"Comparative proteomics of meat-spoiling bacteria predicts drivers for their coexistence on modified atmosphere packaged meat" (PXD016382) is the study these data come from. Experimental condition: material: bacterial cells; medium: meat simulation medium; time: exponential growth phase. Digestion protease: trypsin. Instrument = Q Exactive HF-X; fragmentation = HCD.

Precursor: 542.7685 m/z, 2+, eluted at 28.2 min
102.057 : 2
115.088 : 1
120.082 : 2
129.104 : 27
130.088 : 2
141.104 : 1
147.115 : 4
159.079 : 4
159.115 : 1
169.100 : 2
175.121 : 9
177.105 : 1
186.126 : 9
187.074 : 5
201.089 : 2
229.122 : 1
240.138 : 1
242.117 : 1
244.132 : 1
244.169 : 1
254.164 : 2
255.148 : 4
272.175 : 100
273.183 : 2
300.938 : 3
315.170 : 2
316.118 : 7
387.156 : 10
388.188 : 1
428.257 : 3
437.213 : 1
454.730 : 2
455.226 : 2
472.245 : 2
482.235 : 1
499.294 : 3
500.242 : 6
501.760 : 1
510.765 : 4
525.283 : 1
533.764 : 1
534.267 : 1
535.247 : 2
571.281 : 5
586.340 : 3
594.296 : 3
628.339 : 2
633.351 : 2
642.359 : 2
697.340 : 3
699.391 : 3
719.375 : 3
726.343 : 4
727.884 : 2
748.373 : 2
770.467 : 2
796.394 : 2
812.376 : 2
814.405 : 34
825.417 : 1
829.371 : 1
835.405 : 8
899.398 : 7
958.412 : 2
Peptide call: GKSDFEVM(ox)R
Probability: 0.90
Modifications: oxidation on M8 | Molecular formula: C45H73N13O16S | Monoisotopic mass: 1083.5019 Da | Mass error: +18.9 ppm | Matched intensity: 18% | Bond coverage: 5 of 8 | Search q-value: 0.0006 | Species: Carnobacterium maltaromaticum | Measured neutral mass: 1083.522 Da | Order not fixed by the main ion series: G1-K2, E6-M8
Peak labels: 175.121 (y1), 697.340 (y5), 812.376 (y6), 899.398 (y7), 186.126 (b2), 388.188 (b4), 535.247 (b5), 748.373 (y6-CH4SO), 835.405 (y7-CH4SO), 169.100 (b2-NH3), 255.148 (b3-H2O), 510.765 (precursor-CH4SO++), 533.764 (precursor-H2O++), 102.057 (E immonium), 120.082 (F immonium), 534.267 (precursor-H2O++ 13C)
Probably co-isolated: DAEALAKDPR [z=2] - 187.074 (b2), 272.175 (y2), 316.118 (b3), 387.156 (b4), 500.242 (b5), 571.281 (b6), 586.340 (y5), 770.467 (y7), 814.405 (b8)